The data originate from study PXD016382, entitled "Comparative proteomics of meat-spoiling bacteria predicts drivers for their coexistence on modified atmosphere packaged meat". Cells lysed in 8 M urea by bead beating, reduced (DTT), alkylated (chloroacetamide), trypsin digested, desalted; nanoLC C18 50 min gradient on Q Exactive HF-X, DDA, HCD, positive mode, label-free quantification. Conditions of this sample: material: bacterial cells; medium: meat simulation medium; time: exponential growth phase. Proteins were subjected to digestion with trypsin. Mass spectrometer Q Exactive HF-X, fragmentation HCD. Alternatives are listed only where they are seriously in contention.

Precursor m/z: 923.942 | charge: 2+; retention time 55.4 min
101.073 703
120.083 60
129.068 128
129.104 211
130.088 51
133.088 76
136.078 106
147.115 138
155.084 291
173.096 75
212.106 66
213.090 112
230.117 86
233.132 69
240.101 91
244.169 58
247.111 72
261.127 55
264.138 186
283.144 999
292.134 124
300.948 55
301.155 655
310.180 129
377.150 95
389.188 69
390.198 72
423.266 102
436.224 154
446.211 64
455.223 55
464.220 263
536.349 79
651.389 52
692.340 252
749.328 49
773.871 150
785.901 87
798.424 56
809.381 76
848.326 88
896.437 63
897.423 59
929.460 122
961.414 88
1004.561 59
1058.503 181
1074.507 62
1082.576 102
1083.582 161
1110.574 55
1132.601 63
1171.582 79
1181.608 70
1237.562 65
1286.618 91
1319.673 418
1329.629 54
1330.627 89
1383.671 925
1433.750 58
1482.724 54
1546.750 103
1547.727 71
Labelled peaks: 101.073 imm Q | 129.104 y1-18 | 130.088 y1-17 | 136.078 imm Y | 147.115 y1 | 155.084 b2-18 | 173.096 b2 | 212.106 internal-TQ-18 | 213.090 internal-PD | 230.117 internal-TQ | 233.132 internal-YP-28 | 261.127 internal-YP | 264.138 internal-QY-28 | 283.144 b3-18 | 292.134 internal-QY | 301.155 b3 | 310.180 y2 | 389.188 internal-QYP | 423.266 y3 | 436.224 a4 | 446.211 b4-18 | 464.220 b4 | 536.349 y4 | 692.340 y11^2 | 773.871 y12^2 | 798.424 y6 | 929.460 y7 | 1058.503 y8 | 1171.582 y9 | 1286.618 y10 | 1319.673 y11-64 | 1383.671 y11 | 1546.750 y12
Top candidate: ATQYPDIEMM[+15.9949]DILYK
Confidence: 80%
Next best: ATQYPDIEM[+15.9949]MDILYK [10%]